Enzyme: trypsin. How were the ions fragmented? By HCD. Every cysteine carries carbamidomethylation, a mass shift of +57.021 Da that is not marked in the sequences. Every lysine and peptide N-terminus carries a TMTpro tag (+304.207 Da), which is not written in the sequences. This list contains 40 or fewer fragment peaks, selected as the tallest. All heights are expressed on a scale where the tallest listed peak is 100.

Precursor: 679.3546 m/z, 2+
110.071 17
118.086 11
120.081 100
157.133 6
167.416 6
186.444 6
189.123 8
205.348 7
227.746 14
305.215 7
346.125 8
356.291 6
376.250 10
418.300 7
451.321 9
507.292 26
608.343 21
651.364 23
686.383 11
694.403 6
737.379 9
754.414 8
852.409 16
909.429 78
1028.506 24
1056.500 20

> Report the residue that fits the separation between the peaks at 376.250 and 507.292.
The difference is 131.042, which corresponds to methionine (M), residue mass 131.040.

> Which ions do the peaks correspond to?
118.086  y(1)
189.123  y(2)
376.250  b(1)
507.292  b(2)
608.343  b(3)
737.379  b(4)
852.409  b(5)
909.429  b(6)
1056.500  b(7)
1028.506  a(7)
346.125  internal TED
120.081  imm(F)
305.215  tag ion

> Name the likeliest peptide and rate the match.
AMTEDGFLAV
Match confidence: 0.99

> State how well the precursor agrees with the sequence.
The m/z calculates to 679.3533, so the error is +2.0 ppm.

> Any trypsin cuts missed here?
None were missed.

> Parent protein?
Asparagine synthetase [glutamine-hydrolyzing] (ASNS, P08243), residues 148 to 157.

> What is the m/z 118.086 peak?
The signal at m/z 118.086 corresponds to y(1), namely the last residue (V), charge 1+.